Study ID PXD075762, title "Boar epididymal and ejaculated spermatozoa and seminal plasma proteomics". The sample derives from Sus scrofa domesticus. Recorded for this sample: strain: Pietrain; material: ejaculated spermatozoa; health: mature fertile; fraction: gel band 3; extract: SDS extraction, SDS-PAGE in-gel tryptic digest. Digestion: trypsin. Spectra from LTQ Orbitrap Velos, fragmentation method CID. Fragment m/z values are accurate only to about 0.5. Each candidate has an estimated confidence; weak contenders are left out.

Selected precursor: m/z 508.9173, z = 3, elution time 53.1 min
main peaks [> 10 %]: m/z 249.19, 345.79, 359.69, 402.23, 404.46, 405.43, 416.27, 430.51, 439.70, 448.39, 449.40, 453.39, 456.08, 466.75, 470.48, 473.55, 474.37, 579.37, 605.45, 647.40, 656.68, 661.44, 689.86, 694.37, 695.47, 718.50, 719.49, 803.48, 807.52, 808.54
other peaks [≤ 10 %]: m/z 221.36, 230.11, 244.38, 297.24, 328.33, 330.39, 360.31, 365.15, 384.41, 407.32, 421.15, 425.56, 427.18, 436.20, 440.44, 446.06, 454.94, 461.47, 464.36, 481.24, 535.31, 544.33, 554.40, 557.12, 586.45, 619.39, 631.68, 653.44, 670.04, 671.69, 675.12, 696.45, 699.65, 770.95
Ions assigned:
448.39 → y4
579.37 → y5
694.37 → y6
807.52 → y7
404.46 → y7++
439.70 → y8++
647.40 → b5
718.50 → b6
359.69 → b6++
416.27 → b7++
473.55 → b8++
619.39 → a5
689.86 → b12++ or y12++
449.40 → y4 13C
695.47 → y6 13C
719.49 → b6 13C
808.54 → y7 13C
Assignment: M[+15.9949]KEEIALDMPGFK [99%]
Molecular formula: C67H109N15O21S2 | Error: -4.1 ppm